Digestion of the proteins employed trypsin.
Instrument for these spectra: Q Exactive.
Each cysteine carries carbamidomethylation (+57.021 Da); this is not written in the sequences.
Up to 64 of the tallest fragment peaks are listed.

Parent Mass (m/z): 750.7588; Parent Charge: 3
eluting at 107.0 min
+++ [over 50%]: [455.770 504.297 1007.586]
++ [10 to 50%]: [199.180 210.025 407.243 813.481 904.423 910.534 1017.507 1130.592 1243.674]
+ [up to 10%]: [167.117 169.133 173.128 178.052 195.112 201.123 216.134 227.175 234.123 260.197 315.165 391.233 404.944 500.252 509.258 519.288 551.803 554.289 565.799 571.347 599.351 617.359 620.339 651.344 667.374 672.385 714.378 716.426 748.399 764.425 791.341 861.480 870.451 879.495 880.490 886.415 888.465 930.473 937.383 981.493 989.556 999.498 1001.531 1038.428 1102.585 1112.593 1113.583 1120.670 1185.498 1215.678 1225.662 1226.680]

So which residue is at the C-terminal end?
Lysine [K].

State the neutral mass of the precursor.
Using (m/z − 1.00728) × 3, the mass is 2249.255 Da.

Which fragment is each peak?
y9 1007.586, y9^2 504.297, y8^2 455.770, b9 1017.507, y8 910.534, b10 1130.592, y7 813.481, b11 1243.674, a2 199.180, y7^2 407.243, b9^2 509.258, b2 227.175, b9-H2O 999.498, int. PP 195.112, b8 888.465, int. LS-CO 173.128, b5 571.347, y5 617.359, b11-H2O 1225.662, int. PPPVQ 519.288, y10 1120.670, b9-H2O^2 500.252, int. SK 216.134, int. LS 201.123, int. PPVQTQ 651.344, int. PP-CO 167.117, b10^2 565.799, int. PPPVQT 620.339, int. PVQTQI 667.374, y5-H2O 599.351, int. PPPV 391.233, int. PVQTQ 554.289, b6 672.385, y2 260.197, b8-H2O 870.451, a11 1215.678, y6 716.426

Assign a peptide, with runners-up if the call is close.
LLSKETSEELLPPPVQTQIK
Reliability: high, 99%
Other candidates: none found